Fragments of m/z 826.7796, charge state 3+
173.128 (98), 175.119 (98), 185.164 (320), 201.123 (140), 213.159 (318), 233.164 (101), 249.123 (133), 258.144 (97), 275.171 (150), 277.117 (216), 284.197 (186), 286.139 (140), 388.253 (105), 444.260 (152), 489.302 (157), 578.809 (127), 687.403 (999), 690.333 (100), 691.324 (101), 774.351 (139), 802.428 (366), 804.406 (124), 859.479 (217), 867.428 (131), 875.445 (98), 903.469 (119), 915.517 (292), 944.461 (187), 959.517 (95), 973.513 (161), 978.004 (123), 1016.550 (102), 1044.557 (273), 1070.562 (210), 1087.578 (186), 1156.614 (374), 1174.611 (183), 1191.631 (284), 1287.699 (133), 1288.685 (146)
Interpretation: LVAVPHGNDIASLFELDPTTLQK, probability 0.99
PTMs: none | Chemical formula: C112H180N28O35 | Matched intensity: 72% | Bonds covered: 14 of 22 | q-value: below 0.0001 | Protein: Inositol 1,4,5-trisphosphate-gated calcium channel ITPR3 (Itpr3, P70227) | Location: 354-376 | Observed mass: 2477.317 Da
Peak identities: y6+ 687.403, b12-H2O+ 1156.614, y7+ 802.428, a2+ 185.164, b2+ 213.159, y8+ 915.517, y10+ 1191.631, y9+ 1044.557, internal FE 277.117, b11-NH3+ 1070.562, b11+ 1087.578, b3+ 284.197, b12+ 1174.611, y4+ 489.302, y2+ 275.171, internal SL 201.123, internal FE-CO 249.123, b13+ 1287.699, b12-H2O++ 578.809, b9+ 903.469, y3+ 388.253, b10+ 1016.550, internal SL-CO 173.128, y2-NH3+ 258.144

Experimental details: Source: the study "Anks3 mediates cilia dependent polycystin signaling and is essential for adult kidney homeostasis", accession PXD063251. The sample under study is from Mus musculus. The sample: strain: Pkd1 flox/flox; Pax8rtTA; TetOCre; material: primary kidney cell culture; extract: anti-Anks3 immunoprecipitate, 75 kDa gel band. Digestion protease: trypsin. Instrument | Q Exactive Plus.